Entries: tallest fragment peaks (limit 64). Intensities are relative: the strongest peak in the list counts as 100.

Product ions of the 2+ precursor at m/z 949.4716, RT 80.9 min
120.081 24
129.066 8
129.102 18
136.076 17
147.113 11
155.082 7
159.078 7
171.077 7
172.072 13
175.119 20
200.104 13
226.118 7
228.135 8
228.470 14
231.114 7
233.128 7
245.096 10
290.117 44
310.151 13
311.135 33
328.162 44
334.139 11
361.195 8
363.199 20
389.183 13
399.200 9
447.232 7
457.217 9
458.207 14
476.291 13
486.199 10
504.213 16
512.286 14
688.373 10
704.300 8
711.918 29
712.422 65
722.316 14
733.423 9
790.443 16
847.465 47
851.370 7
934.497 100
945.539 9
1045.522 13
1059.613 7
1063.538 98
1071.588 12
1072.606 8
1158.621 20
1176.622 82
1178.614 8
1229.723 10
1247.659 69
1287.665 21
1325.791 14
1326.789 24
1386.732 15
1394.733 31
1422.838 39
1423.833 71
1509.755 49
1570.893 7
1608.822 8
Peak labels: 175.119 y1, 363.199 y3, 733.423 y7, 790.443 y8, 847.465 y9, 934.497 y10, 1063.538 y11, 1176.622 y12, 1247.659 y13, 1394.733 y14, 1509.755 y15, 1608.822 y16, 159.078 b2, 290.117 b3, 389.183 b4, 504.213 b5, 722.316 b7, 1045.522 y11-H2O, 1158.621 y12-H2O, 486.199 b5-H2O, 172.072 int GGG, 231.114 int MV, 334.139 int DFA, 120.081 immonium F
First choice: TGMVDFALESGGGSILSTR (prob. 0.99)
PTMs: none
Formula: C80H132N22O29S
Explained intensity: 53%
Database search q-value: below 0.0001
Protein match: SUN domain-containing protein 1 (SUN1, O94901)
Residues: 611-629
Residues whose order the peaks leave open: T1-G2, G13-L16, S17-T18

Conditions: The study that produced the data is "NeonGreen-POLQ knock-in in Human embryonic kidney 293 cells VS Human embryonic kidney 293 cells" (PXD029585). Organism of origin: Homo sapiens. Experimental condition: strain: HEK-293T; material: nuclear extract; extract: mNeonGreen-Trap immunoprecipitation. Digest: trypsin. Mass spectrometer: Orbitrap Exploris 480. Fragmentation method: HCD.